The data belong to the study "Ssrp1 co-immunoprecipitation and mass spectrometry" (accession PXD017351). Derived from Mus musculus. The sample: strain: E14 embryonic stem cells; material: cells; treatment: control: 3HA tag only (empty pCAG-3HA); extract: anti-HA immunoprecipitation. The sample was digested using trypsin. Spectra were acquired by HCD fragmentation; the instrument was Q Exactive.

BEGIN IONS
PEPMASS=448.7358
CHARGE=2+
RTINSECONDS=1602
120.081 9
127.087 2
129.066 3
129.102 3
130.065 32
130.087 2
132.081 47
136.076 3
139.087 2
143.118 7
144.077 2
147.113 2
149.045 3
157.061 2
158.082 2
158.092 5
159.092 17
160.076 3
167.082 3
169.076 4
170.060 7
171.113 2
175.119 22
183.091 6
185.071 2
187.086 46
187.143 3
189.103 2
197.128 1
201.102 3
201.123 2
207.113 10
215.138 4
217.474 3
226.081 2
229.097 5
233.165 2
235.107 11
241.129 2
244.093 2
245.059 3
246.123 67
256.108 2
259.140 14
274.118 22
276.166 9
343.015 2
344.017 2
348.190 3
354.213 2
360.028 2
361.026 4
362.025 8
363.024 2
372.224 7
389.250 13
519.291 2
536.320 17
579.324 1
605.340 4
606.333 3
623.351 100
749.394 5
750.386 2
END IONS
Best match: SWSFLTR (99%)
Theoretical neutral mass: 895.4552 Da
Error: +2.1 ppm
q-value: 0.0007
Labelled peaks: 120.081: immonium F | 158.092: y1-NH3 | 159.092: immonium W | 175.119: y1 | 187.143: internal LT-CO | 197.128: internal LT-H2O | 207.113: internal SF-CO | 215.138: internal LT | 235.107: internal SF | 246.123: a2 | 256.108: b2-H2O | 259.140: y2-NH3 | 274.118: b2 | 276.166: y2 | 348.190: internal SFL | 372.224: y3-NH3 | 389.250: y3 | 519.291: y4-NH3 | 536.320: y4 | 605.340: y5-H2O | 623.351: y5